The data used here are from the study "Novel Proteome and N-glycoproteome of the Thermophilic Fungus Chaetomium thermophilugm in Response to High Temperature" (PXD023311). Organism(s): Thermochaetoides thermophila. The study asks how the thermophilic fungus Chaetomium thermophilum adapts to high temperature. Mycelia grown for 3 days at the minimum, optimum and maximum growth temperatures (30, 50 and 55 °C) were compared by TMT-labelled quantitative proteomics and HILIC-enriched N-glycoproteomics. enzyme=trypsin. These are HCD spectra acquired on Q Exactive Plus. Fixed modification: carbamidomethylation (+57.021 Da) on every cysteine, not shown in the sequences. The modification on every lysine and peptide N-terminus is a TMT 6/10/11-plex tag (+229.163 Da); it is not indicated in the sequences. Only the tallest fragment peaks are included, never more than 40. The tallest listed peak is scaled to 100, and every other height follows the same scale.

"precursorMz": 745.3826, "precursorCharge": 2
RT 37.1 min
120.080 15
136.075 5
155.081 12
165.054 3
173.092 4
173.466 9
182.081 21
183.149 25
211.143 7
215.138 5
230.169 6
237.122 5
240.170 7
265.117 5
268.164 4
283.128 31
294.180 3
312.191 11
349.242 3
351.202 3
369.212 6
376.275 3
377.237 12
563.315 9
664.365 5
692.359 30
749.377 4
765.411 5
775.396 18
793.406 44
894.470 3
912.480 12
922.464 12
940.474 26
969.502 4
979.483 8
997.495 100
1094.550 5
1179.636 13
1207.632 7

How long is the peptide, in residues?
10 amino acid residues.

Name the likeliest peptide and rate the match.
* FWETFGPITY: very high

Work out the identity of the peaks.
120.080: Imm-F
136.075: Imm-Y
155.081: internal GP
182.081: y1+
183.149: internal PI-CO
211.143: internal PI
215.138: internal IT
230.169: whole tag
265.117: y2-H2O+
268.164: internal GPI
283.128: y2+
294.180: internal PIT-H2O
312.191: internal PIT
349.242: a1+
369.212: internal GPIT
377.237: b1+
563.315: b2+
664.365: a3+
692.359: b3+
765.411: a4+
775.396: b4-H2O+
793.406: b4+
912.480: a5+
922.464: b5-H2O+
940.474: b5+
969.502: a6+
979.483: b6-H2O+
997.495: b6+
1094.550: b7+
1179.636: a8+
1207.632: b8+